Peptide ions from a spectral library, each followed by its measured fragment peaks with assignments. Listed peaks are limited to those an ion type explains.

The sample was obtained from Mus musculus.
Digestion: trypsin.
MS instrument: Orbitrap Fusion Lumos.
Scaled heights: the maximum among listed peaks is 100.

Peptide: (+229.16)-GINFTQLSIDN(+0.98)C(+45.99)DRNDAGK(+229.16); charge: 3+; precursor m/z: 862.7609
120.081 8 Imm-F
230.113 5 internal TQ
230.170 74 intact tag
259.197 5 a1
287.192 27 b1
372.281 24 a2
376.276 26 y1
400.276 24 b2
433.297 22 y2
436.745 7 y6-NH3^2
445.256 32 y6^2
504.334 64 y3
514.319 37 b3
577.268 100 y8^2
619.361 36 y4
626.270 12 y9-NH3^2
633.392 19 a4
634.782 80 y9^2
661.387 29 b4
733.403 12 y5
744.424 4 b5-H2O
762.434 24 b5
792.351 4 y12^2
792.855 7 y12^2+i
848.895 7 y13^2
856.758 4 prec-H2O^3
857.090 28 prec-NH3^3
872.479 6 b6-H2O
889.504 5 y6
890.492 43 b6
963.448 7 y15^2
963.947 9 y15^2+i
984.461 13 b15^2
984.961 22 b15^2+i
1003.576 18 b7
1036.983 5 y16^2
1041.973 17 b16^2
1042.474 30 b16^2+i
1072.595 7 b8-H2O
1090.609 16 b8
1094.002 7 y17^2
1094.505 14 y17^2+i
1153.528 10 y8
1268.556 7 y9
1318.719 24 b10
1433.744 16 b11
1697.777 5 b13
Assignment confidence: secure

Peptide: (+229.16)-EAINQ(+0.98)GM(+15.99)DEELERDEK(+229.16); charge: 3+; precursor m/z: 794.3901
230.170 31 intact tag
331.218 10 a1
359.213 21 b1
376.276 11 y1
388.727 10 y4^2
402.255 5 a2
430.250 23 b2
505.318 20 y2
509.790 13 y6^2
515.339 6 a3
543.334 19 b3
574.311 10 y7^2
620.345 11 y3
638.833 31 y8^2
639.334 33 y8^2+i
657.376 12 b4
758.424 6 a5
759.422 7 y4-NH3
773.056 100 prec-CH4SO^3
786.419 12 b5
788.720 15 prec-NH3^3
843.440 9 b6
1041.504 16 b8-CH4SO
1170.545 5 b9-CH4SO
Assignment confidence: probable

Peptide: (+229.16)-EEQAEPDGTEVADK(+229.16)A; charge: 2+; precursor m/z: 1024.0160
230.170 77 intact tag
331.218 14 a1
359.213 21 b1
447.313 100 y2
460.260 15 a2
488.255 50 b2
562.341 31 y3
588.320 17 a3
616.315 57 b3
633.376 28 y4
659.356 20 a4
687.351 68 b4
732.443 15 y5
788.401 27 a5
816.393 86 b5
861.483 11 y6
944.527 43 y7-H2O
1015.507 40 prec-NH3^2
1019.559 42 y8
1020.559 52 y8+i
1028.472 30 b7
1029.477 32 b7+i
1231.633 32 y10
Assignment confidence: secure

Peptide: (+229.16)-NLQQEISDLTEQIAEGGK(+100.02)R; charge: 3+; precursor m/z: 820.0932
101.071 4 Imm-Q
102.055 4 Imm-E
175.119 16 y1
197.128 7 internal LT-H2O
201.087 3 internal AE
201.123 7 internal IS
203.066 3 internal SD
203.102 5 internal TE-CO
213.087 3 internal TE-H2O
214.155 3 internal LQ-CO
215.139 5 internal LT
230.170 10 intact tag
231.097 10 internal TE
240.098 11 internal QE-H2O
242.149 2 internal LQ
258.108 15 internal QE
298.140 5 internal ISD-H2O
316.150 5 internal ISD
341.146 3 internal TEQ-H2O
343.161 3 internal GGK(+100.02)
344.213 13 b1
353.182 3 internal QEI-H2O
359.156 8 internal TEQ
371.192 4 internal QEI
386.203 3 y2-NH3
403.230 4 y2
417.198 5 internal SDLT
429.302 5 a2
457.297 24 b2
460.251 8 y3
500.246 3 y4-NH3
517.273 46 y4
557.361 3 a3
585.356 49 b3
628.305 4 y5-H2O
646.316 27 y5
685.419 3 a4
713.415 36 b4
717.353 77 y6
814.463 8 a5
825.430 6 b5-NH3
830.437 32 y7
842.457 100 b5
927.547 5 a6
940.483 4 y8-H2O
941.472 10 y8-NH3
955.541 36 b6
958.496 25 y8
1042.574 13 b7
1069.527 3 y9-H2O
1087.538 19 y9
1139.590 3 b8-H2O
1140.583 5 b8-NH3
1157.601 43 b8
1171.566 3 y10-NH3
1188.586 19 y10
1270.683 9 b9
1371.730 5 b10
1416.693 2 y12
1503.727 4 y13
1504.732 5 y13+i
Assignment confidence: probable

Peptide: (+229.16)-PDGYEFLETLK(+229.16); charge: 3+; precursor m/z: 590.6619
102.055 5 Imm-E
120.081 20 Imm-F
230.170 40 intact tag
376.276 89 y1
489.360 54 y2
572.396 6 y3-H2O
584.658 11 prec-H2O^3
634.339 4 a4
662.334 16 b4
701.439 20 y4-H2O
719.450 100 y4
763.382 4 a5
773.366 7 b5-H2O
791.376 15 b5
814.522 5 y5-H2O
832.533 54 y5
938.444 9 b6
979.601 17 y6
1051.527 4 b7
1108.644 3 y7
Assignment confidence: secure

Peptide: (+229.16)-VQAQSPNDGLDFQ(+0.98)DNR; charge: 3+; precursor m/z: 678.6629
101.071 6 Imm-Q
120.081 11 Imm-F
175.119 18 y1
184.108 8 internal PN-CO
201.123 6 internal LD-CO
212.103 23 internal PN
229.118 10 internal LD
230.077 6 internal ND
230.170 74 intact tag
272.135 13 y2-NH3
289.162 91 y2
301.244 12 a1
327.130 28 internal PND
329.238 32 b1
384.152 9 internal PNDG
404.189 18 y3
414.162 9 internal SPND
457.297 85 b2
500.339 16 a3
511.307 6 b3-NH3
528.334 69 b3
533.231 19 y4
628.397 27 a4
656.392 100 b4
680.299 68 y5
715.430 22 a5
725.414 18 b5-H2O
743.424 80 b5
778.300 7 y6-NH3
795.326 76 y6
908.410 18 y7
965.431 51 y8
1080.458 20 y9
1109.542 6 b9-NH3
1126.564 10 b9
1177.478 6 y10-NH3
1194.498 8 y10
1291.554 10 y11
1292.556 12 y11+i
Assignment confidence: secure